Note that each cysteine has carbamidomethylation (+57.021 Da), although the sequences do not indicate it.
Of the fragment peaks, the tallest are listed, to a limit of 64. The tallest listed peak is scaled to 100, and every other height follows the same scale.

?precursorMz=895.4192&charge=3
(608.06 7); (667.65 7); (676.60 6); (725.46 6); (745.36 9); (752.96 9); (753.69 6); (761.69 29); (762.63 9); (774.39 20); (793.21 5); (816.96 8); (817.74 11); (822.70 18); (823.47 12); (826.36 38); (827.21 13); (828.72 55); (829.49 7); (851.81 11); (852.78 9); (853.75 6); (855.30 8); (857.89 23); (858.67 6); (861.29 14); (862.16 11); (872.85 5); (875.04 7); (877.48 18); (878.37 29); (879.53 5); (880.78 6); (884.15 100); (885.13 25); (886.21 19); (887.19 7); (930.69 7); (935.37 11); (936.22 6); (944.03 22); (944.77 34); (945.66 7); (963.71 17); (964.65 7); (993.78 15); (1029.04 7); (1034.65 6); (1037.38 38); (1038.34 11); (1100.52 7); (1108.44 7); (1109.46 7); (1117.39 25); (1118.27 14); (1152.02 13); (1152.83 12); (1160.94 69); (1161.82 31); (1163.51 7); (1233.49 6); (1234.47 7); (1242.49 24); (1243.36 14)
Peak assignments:
m/z 725.46: y_6
m/z 826.36: y_7
m/z 963.71: y_8
m/z 1100.52: y_9
m/z 676.60: y_11++
m/z 761.69: y_13++
m/z 944.03: y_16++
m/z 993.78: y_17++
m/z 1037.38: y_18++
m/z 1117.39: y_19++
m/z 745.36: y_19+++
m/z 1160.94: y_20++
m/z 774.39: y_20+++
m/z 1242.49: y_21++
m/z 828.72: y_21+++
m/z 1163.51: b_10
m/z 861.29: b_15++
m/z 827.21: y_7 iso1
m/z 964.65: y_8 iso1
Candidates:
1. NSYSCSVVHEGLHNHHTTKSFSR [confident]
Mods: only the fixed ones
Molecular formula: C113H170N38O37S
Theoretical neutral mass: 2683.2310 Da
Precursor error: +1.8 ppm

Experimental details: The sample was sourced from Chlamydomonas reinhardtii. Conditions of this sample: material: cells; extract: anti-FLAG co-immunoprecipitate, gel band, in-gel trypsin digest. Digestion: trypsin. Spectra from LTQ Orbitrap, fragmentation method CID. Fragment masses are of low resolution, good to about 0.5 m/z.